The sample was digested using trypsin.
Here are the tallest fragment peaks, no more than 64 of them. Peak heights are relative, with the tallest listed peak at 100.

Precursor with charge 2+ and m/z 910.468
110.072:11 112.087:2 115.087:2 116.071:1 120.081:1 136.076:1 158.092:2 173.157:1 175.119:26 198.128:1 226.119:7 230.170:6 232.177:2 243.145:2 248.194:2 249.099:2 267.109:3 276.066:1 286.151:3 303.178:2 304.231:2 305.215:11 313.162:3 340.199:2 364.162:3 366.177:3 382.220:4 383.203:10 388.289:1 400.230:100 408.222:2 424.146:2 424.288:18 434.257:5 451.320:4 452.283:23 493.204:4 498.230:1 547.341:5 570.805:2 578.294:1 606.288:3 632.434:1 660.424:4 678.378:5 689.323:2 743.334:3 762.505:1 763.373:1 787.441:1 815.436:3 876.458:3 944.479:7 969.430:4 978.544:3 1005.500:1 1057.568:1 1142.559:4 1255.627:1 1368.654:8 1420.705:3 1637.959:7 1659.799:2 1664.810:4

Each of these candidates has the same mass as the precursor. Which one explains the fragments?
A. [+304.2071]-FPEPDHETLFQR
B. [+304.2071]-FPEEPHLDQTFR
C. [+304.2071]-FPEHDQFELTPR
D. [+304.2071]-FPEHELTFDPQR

D, [+304.2071]-FPEHELTFDPQR. b and y ions matched: 6 for A, 5 for B, 7 for C and 14 for D.

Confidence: confident
Annotated peaks: 110.07 (imm. H), 112.09 (imm. R-17), 120.08 (imm. F), 158.09 (y1-17), 175.12 (y1), 226.12 (int. PQ), 249.10 (int. EH-18), 267.11 (int. EH), 286.15 (y2-17), 303.18 (y2), 305.22 (whole tag), 364.16 (int. PEH), 382.22 (y3-18), 383.20 (y3-17), 400.23 (y3), 424.29 (a1), 452.28 (b1), 493.20 (int. PEHE), 498.23 (y4-17), 570.81 (b7-18^2+), 606.29 (int. PEHEL), 678.38 (b3), 763.37 (y6), 787.44 (a4), 815.44 (b4), 876.46 (y7), 944.48 (b5), 1005.50 (y8), 1057.57 (b6), 1142.56 (y9), 1368.65 (y11), 1420.71 (b9)